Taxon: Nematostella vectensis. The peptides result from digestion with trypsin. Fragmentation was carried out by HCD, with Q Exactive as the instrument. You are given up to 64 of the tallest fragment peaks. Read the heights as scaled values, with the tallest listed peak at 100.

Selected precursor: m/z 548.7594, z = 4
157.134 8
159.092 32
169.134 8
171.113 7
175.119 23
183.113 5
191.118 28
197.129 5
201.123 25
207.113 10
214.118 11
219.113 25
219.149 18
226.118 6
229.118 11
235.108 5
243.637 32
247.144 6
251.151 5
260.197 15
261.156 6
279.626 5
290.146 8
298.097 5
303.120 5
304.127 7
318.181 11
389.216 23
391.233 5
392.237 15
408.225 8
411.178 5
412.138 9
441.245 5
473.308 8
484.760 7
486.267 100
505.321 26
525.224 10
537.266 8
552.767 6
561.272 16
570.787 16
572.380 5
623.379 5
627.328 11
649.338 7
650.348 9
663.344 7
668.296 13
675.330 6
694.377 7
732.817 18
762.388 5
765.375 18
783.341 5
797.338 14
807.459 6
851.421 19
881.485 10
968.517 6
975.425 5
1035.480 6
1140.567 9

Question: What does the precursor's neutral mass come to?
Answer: In daltons, 2191.008, from (m/z − 1.00728) × 4.

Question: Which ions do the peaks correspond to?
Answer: 159.092 is imm W; 175.119 is y1; 214.118 is b2; 243.637 is y4^2; 290.146 is y2; 389.216 is y3; 486.267 is y4; 668.296 is b11^2; 732.817 is b12^2; 797.338 is b13^2; 1035.480 is b8

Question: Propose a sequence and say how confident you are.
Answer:
1. VNWFDHVHADNEEIPVDR, probability 99%

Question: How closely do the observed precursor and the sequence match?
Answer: The theoretical m/z is 548.7593, which gives an error of +0.1 ppm.

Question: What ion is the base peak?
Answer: Identity of m/z 486.267: y4 - the last 4 residues (PVDR), charge 1+.

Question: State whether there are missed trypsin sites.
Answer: Missed sites: 0.

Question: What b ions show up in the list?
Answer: b2, b8, b11, b12 and b13.